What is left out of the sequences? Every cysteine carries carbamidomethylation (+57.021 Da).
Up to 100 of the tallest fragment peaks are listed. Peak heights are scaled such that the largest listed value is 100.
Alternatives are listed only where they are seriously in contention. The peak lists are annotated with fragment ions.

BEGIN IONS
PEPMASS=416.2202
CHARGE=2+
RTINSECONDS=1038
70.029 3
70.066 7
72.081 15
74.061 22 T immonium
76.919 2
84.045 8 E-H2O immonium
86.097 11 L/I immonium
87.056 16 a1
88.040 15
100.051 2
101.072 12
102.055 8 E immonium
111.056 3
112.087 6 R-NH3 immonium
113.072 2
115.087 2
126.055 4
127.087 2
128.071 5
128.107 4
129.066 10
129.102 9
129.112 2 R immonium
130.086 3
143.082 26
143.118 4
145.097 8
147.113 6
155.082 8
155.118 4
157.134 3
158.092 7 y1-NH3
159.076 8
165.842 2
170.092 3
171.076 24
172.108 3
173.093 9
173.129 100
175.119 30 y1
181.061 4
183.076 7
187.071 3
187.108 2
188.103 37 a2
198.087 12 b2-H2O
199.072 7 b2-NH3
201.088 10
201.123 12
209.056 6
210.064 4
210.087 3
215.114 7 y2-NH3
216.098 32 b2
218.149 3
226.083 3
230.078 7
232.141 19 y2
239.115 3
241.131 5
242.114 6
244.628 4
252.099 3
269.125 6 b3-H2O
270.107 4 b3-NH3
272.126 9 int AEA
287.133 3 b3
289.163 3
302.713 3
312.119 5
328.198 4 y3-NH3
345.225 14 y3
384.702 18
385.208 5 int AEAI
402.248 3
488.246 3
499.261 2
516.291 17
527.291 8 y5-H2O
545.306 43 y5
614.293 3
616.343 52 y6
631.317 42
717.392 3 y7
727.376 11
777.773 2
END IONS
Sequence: NTAEAIGR - 0.99
Modified residues: none
Calculated mass: 830.4246 Da
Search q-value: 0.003
Measured neutral mass: 830.426 Da
Residues whose order the peaks leave open: E4-A5

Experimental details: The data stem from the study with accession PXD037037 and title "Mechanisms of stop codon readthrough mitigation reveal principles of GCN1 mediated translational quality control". The study covers Caenorhabditis elegans and Homo sapiens. Peptides were produced with trypsin as the protease. Which instrument and fragmentation? Q Exactive HF and HCD.